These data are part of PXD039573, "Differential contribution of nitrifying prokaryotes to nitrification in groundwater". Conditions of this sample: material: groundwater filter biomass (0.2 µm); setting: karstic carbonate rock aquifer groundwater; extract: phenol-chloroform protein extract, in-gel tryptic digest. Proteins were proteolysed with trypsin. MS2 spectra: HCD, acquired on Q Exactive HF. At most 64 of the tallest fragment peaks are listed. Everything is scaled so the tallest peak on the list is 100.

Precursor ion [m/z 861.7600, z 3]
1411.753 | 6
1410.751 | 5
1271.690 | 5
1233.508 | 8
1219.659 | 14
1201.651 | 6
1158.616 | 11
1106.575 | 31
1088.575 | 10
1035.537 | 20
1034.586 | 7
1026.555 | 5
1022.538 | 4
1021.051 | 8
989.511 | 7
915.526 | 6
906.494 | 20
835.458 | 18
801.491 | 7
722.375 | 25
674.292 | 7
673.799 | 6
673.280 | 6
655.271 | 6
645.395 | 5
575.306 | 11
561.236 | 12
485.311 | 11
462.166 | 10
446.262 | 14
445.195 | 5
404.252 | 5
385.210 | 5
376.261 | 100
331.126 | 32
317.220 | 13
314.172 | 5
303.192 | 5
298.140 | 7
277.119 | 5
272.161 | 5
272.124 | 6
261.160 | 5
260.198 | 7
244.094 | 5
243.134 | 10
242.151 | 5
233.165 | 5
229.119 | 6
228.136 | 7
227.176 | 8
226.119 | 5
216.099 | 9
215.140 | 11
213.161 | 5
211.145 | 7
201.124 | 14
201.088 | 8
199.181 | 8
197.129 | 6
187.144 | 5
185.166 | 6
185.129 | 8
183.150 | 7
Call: TNDMVGDGTSTATLLAEAIFEEGLK
Est. probability: 99%
PTMs: none
Chemical formula: C110H179N27O42S
Precursor mass error: +6.2 ppm
Cleavages seen: 14 of 24
Order not shown by the fragments: T1-N2, G6-L14, L24-K25
Peaks accounted for: 216.099 b2; 260.198 y2; 272.124 VGD internal; 314.172 LAE internal; 317.220 y3; 331.126 b3; 385.210 LAEA internal; 446.262 y4; 462.166 b4; 561.236 b5; 575.306 y5; 722.375 y6; 835.458 y7; 906.494 y8; 1035.537 y9; 1088.575 y10-H2O; 1106.575 y10; 1201.651 y11-H2O; 1219.659 y11; 1233.508 b13-H2O